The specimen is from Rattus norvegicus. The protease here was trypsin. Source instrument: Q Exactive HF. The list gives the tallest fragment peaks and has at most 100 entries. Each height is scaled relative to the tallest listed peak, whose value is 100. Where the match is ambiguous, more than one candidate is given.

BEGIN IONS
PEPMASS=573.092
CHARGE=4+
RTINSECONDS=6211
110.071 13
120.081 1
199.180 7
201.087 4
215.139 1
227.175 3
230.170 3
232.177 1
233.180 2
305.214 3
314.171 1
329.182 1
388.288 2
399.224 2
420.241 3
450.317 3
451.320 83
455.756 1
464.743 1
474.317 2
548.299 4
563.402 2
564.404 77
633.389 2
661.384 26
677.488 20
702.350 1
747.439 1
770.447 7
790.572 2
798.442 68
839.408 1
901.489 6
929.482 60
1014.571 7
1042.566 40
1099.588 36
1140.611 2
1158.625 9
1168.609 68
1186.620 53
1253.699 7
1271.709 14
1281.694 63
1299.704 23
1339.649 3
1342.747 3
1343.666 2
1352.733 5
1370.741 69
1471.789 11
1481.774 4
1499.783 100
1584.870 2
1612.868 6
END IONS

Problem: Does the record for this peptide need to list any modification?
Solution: Yes, the peptide has a TMTpro tag on the N-terminus and a TMTpro tag on K16.

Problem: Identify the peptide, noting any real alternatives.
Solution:
#1 (tmtpro)-DGALHMIGSLAEILLK(tmtpro) (prob. 0.99)

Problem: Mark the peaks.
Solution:
1499.783 → b12+
451.320 → y1+
564.404 → y2+
1370.741 → b11+
798.442 → b5+
1168.609 → b9-H2O+
1281.694 → b10-H2O+
929.482 → b6+
1186.620 → b9+
1042.566 → b7+
1099.588 → b8+
661.384 → b4+
1299.704 → b10+
677.488 → y3+
1271.709 → a10+
110.071 → immonium H
1471.789 → a12+
1158.625 → a9+
770.447 → a5+
199.180 → internal-IL-CO
1014.571 → a7+
1612.868 → b13+
901.489 → a6+
1352.733 → b11-H2O+
1481.774 → b12-H2O+
548.299 → b3+
201.087 → internal-AE
305.214 → tag ion
420.241 → b1+
1342.747 → a11+
227.175 → internal-IL
1584.870 → a13+
790.572 → y4+
633.389 → a4+
314.171 → internal-LAE
329.182 → internal-GSLA

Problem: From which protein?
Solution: Importin 7 (Predicted), isoform CRA_c (Ipo7, A6I801), residues 430 to 445 (shared; other genes: 1).

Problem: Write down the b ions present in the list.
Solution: b1, b3, b4, b5, b6, b7, b8, b9, b10, b11, b12 and b13.

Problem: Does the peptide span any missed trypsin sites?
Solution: Zero missed sites.

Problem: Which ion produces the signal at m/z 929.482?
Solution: For m/z 929.482, the assignment is b6+: the first 6 residues (DGALHM), charge 1+.